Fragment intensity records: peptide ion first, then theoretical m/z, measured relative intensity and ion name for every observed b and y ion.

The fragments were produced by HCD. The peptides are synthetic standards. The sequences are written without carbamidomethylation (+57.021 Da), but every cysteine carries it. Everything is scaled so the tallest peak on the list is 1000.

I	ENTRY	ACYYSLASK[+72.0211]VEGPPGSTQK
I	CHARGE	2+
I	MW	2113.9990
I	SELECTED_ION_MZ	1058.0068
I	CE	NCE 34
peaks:
[147.11,310] y1
[275.17,108] y2
[376.22,191] y3
[617.33,289] y6
[714.38,1000] y7
[771.40,875] y8
[900.44,381] y9
[999.51,385] y10
[1199.63,174] y11
[1286.66,209] y12
[1357.70,319] y13

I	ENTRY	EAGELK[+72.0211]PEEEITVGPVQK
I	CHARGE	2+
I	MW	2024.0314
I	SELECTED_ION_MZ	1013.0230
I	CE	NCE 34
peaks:
[147.11,29] y1
[201.09,28] b2
[258.11,105] b3
[275.17,60] y2
[374.24,20] y3
[387.15,134] b4
[471.29,182] y4
[500.24,79] b5
[528.31,610] y5
[627.38,154] y6
[663.35,36] y12 2+
[700.35,64] b6
[728.43,221] y7
[763.41,40] y13 2+
[841.51,75] y8
[970.56,113] y9
[1099.60,73] y10
[1228.64,32] y11
[1325.69,1000] y12
[1525.81,84] y13

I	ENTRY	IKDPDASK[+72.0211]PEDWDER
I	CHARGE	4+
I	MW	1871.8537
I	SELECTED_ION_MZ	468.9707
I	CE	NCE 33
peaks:
[175.12,263] y1
[179.11,6] b3 2+
[210.10,10] y3 2+
[242.19,115] b2
[285.15,49] b5 2+
[304.16,954] y2
[342.18,5] b9 3+
[357.21,202] b3
[419.19,1000] y3
[454.27,6] b4
[473.70,15] y7 2+
[569.29,51] b5
[587.26,16] y14 3+
[605.27,11] y4
[617.27,195] y9 2+
[640.33,18] b6
[652.79,6] y10 2+
[720.29,8] y5
[727.36,23] b7
[849.34,6] y6
[946.39,42] y7

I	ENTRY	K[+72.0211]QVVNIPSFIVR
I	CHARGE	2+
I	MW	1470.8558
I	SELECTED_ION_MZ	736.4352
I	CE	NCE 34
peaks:
[175.12,161] y1
[274.19,36] y2
[329.18,800] b2
[387.27,26] y3
[428.25,504] b3
[527.32,65] b4
[534.34,21] y4
[621.37,26] y5
[641.36,43] b5
[718.42,1000] y6
[754.45,47] b6
[831.51,191] y7
[945.55,712] y8
[1044.62,858] y9
[1143.69,926] y10
[1271.75,103] y11

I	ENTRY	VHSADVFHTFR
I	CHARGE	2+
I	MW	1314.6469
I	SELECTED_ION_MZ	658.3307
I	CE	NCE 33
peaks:
[175.12,237] y1
[237.13,528] b2
[322.19,27] y2
[324.17,98] b3
[510.23,50] b5
[540.27,44] y9 2+
[560.29,67] y4
[608.80,219] y10 2+
[609.30,160] b6
[707.36,97] y5
[806.43,180] y6
[921.46,146] y7
[992.49,271] y8
[1079.53,1000] y9

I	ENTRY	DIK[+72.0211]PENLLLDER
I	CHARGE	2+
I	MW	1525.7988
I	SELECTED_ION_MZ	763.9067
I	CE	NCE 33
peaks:
[175.12,65] y1
[229.12,47] b2
[304.16,228] y2
[419.19,36] y3
[429.23,116] b3
[532.27,32] y4
[549.79,57] y9 2+
[645.36,63] y5
[649.85,54] y10 2+
[758.44,29] y6
[872.48,71] y7
[1001.53,51] y8
[1098.58,1000] y9
[1298.70,50] y10

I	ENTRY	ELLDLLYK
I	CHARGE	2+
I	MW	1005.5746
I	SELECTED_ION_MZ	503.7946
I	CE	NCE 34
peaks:
[147.11,465] y1
[243.13,152] b2
[310.18,1000] y2
[382.73,19] y6 2+
[423.26,371] y3
[439.27,14] y7 2+
[536.34,439] y4
[651.37,907] y5
[764.46,595] y6
[877.54,30] y7